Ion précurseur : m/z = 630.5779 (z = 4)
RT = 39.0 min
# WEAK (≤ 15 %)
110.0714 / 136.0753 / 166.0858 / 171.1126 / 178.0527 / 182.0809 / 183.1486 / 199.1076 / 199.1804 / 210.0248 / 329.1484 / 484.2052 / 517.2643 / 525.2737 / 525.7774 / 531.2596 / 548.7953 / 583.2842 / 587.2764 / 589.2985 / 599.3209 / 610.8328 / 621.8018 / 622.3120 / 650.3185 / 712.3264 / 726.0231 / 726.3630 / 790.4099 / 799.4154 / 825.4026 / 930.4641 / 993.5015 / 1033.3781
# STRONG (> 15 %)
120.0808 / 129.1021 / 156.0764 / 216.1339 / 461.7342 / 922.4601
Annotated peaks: 110.0714 (H immonium), 156.0764 (y1), 199.1076 (b2-NH3), 216.1339 (b2), 461.7342 (y8²⁺), 583.2842 (y5), 589.2985 (y16³⁺), 610.8328 (y11²⁺), 650.3185 (b12²⁺), 712.3264 (y6), 726.0231 (y20³⁺), 726.3630 (y20³⁺ isotope), 790.4099 (b15-H2O²⁺), 799.4154 (b15²⁺), 825.4026 (y7), 922.4601 (y8), 993.5015 (y9)
Proposed peptide: SKKPTPDKC[Carbamidomethyl]AADVKAPLEVAQEH
Chance of being right: 0.90
Mods: carbamidomethylation on C9 | Chemical formula: C108H179N31O36S | Mass error: -1.0 ppm | Explained intensity: 36% | Bonds covered: 10 of 22 | Taxon: Homo sapiens | Neutral mass: 2518.282 Da | Residues whose order the peaks leave open: S1-K2, P4-D7, K8-D12, V13-K14, V19-E22

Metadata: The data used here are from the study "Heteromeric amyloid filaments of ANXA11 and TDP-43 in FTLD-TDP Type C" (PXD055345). Origin (species): Homo sapiens. Recorded for this sample: material: prefrontal cortex, sarkosyl-insoluble filament extract; clinical group: FTLD-TDP type C; extract: sarkosyl-insoluble, chymotrypsin digest; fraction: 2. The proteins were cleaved with chymotrypsin. Spectra from Q Exactive Plus, fragmentation method HCD.